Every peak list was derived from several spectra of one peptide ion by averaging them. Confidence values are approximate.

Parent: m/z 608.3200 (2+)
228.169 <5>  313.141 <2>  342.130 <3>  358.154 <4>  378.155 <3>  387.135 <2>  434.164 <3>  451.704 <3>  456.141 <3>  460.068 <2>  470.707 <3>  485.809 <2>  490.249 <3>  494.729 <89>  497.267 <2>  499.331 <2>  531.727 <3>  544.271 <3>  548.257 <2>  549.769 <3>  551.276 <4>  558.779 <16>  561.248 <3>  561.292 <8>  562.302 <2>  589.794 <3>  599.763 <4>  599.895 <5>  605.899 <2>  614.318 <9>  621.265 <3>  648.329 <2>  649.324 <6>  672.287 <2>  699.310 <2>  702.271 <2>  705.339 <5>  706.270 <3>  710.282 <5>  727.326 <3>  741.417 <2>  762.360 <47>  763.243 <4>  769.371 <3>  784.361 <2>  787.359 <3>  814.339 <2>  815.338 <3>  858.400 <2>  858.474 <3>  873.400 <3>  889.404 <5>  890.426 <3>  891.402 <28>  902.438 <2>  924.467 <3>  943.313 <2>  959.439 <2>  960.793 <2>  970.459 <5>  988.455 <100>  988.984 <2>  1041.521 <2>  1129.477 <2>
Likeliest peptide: VKPEGGSASLDR - 99%
Modified residues: none; Chemical formula: C50H86N16O19; Monoisotopic mass: 1214.6255 Da
What each peak is:
228.169 <5>[b2]  313.141 <2>[n/a]  342.130 <3>[n/a]  358.154 <4>[n/a]  378.155 <3>[n/a]  387.135 <2>[n/a]  434.164 <3>[n/a]  451.704 <3>[n/a]  456.141 <3>[n/a]  460.068 <2>[n/a]  470.707 <3>[n/a]  485.809 <2>[n/a]  490.249 <3>[y4]  494.729 <89>[y10(2+)]  497.267 <2>[n/a]  499.331 <2>[n/a]  531.727 <3>[n/a]  544.271 <3>[y5-NH3]  548.257 <2>[n/a]  549.769 <3>[y11-H2O(2+)]  551.276 <4>[b6-NH3]  558.779 <16>[y11(2+)]  561.248 <3>[n/a]  561.292 <8>[y5]  562.302 <2>[y5 isotope]  589.794 <3>[n/a]  599.763 <4>[n/a]  599.895 <5>[n/a]  605.899 <2>[n/a]  614.318 <9>[n/a]  621.265 <3>[n/a]  648.329 <2>[y6]  649.324 <6>[n/a]  672.287 <2>[n/a]  699.310 <2>[n/a]  702.271 <2>[n/a]  705.339 <5>[y7]  706.270 <3>[n/a]  710.282 <5>[n/a]  727.326 <3>[n/a]  741.417 <2>[n/a]  762.360 <47>[y8]  763.243 <4>[n/a]  769.371 <3>[n/a]  784.361 <2>[n/a]  787.359 <3>[n/a]  814.339 <2>[n/a]  815.338 <3>[n/a]  858.400 <2>[n/a]  858.474 <3>[n/a]  873.400 <3>[y9-H2O]  889.404 <5>[n/a]  890.426 <3>[n/a]  891.402 <28>[y9]  902.438 <2>[n/a]  924.467 <3>[n/a]  943.313 <2>[n/a]  959.439 <2>[n/a]  960.793 <2>[n/a]  970.459 <5>[y10-H2O]  988.455 <100>[y10]  988.984 <2>[n/a]  1041.521 <2>[b11]  1129.477 <2>[n/a]

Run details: Sample organism: Zea mays. Fragmentation was done with CID.